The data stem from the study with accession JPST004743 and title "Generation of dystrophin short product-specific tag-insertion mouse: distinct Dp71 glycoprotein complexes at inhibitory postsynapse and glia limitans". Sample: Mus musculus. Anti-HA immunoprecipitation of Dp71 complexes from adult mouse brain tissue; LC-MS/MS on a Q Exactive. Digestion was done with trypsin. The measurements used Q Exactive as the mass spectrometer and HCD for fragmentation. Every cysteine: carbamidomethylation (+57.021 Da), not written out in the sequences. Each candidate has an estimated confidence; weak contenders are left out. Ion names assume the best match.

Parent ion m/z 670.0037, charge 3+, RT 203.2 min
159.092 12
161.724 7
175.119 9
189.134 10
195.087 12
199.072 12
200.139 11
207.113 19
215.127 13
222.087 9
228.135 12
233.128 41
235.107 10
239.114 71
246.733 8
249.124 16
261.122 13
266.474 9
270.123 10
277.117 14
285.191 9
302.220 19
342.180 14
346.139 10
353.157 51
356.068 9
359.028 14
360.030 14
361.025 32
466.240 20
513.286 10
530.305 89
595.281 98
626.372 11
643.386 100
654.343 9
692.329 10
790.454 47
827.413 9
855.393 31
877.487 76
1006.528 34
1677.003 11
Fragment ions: y5 at 643.386; b5 at 595.281; y4 at 530.305; y7 at 877.487; b2 at 239.114; b3 at 353.157; y6 at 790.454; int(PY-28) at 233.128; y8 at 1006.528; b7 at 855.393; b4 at 466.240; int(SF-28) at 207.113; y2 at 302.220; int(FE-28) at 249.124; int(FE) at 277.117; int(PY) at 261.122; int(NL) at 228.135; int(NL-28) at 200.139; b6 at 692.329; y1 at 189.134; int(SF) at 235.107; y2-17 at 285.191
Best hit: THNLEPYFESFINNLR[Methyl]
Confidence: 0.90
Precursor mass error: +2.1 ppm
Cleavages seen: 13 of 15
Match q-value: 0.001
Source protein: Keratin, type II cytoskeletal 1 (KRT1, P04264)
Protein's organism: Homo sapiens